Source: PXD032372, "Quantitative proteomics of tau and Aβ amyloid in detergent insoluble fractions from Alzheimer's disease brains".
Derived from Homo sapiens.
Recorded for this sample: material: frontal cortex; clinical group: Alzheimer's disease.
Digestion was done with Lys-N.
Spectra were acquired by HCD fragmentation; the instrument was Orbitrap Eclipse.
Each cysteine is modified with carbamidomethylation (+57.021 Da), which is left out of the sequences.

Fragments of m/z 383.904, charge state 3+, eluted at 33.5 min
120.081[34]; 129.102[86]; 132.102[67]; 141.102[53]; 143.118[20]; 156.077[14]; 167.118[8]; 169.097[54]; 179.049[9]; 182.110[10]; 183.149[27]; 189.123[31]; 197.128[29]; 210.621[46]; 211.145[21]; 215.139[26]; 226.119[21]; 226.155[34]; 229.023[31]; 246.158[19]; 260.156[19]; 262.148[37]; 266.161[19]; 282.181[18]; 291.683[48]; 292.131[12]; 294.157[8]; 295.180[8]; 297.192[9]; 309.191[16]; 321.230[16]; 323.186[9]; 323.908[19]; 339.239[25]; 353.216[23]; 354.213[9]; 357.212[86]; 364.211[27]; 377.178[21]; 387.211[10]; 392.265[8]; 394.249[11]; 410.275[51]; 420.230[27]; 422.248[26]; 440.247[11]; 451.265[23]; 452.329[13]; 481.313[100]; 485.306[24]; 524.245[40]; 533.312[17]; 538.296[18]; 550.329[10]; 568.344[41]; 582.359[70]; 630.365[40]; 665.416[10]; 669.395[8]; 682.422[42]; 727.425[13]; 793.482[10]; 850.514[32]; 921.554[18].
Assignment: KPLAASPKPAGL - confident
Cleavages seen: 10 of 11
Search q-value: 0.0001
Protein's organism: Homo sapiens
Ions assigned:
132.102	y1
189.123	y2
197.128	b4-NH3²⁺
226.119	internal PAG
226.155	b2
260.156	y3
282.181	internal PLA
291.683	y6²⁺
297.192	internal KPA
321.230	b3-H2O
339.239	b3
353.216	internal PLAA
354.213	internal KPAG
357.212	y4
392.265	b4-H2O
410.275	b4
440.247	internal PLAAS
451.265	internal PKPAG
481.313	b5
485.306	y5
550.329	b6-H2O
568.344	b6
582.359	y6
669.395	y7
793.482	b8
Another precursor seems to contribute: KHGVPPLKLC (3+), giving y1 179.049, b2 266.161, y2 292.131, y3 420.230, b4 422.248, y4 533.312, y5 630.365